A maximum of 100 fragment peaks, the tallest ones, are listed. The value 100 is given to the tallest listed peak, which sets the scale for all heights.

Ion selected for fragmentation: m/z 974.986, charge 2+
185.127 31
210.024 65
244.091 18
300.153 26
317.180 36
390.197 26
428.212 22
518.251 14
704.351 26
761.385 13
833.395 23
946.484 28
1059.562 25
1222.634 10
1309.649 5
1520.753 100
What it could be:
* LADQPNSYLLESVQGGEK via the M+1 peak (90%)
Modifications: none
Calculated monoisotopic mass: 1946.9585 Da
Share of listed intensity explained: 76%
Backbone bonds with an ion: 11 of 17
Order not fixed by the main ion series: L1-A2, P5-N6, S12-V13, G15-K18
Fragment assignments:
- y14+, 1520.753
- b2+, 185.127
- y9+, 946.484
- y7+, 704.351
- b3+, 300.153
- y4+, 390.197
- y10+, 1059.562
- y8+, 833.395
- b4+, 428.212
- DQ internal, 244.091
- y5+, 518.251
- y11+, 1222.634
- y12+, 1309.649

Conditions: Origin (species): Pseudomonas putida KT2440. Experimental condition: strain: PaW85 (KT2440 isogenic); material: whole cells; genotype: rluA deletion; medium: M9 glucose + casamino acids; time: mid-log phase. The protease here was trypsin. Tandem mass spectra were obtained on LTQ Orbitrap XL.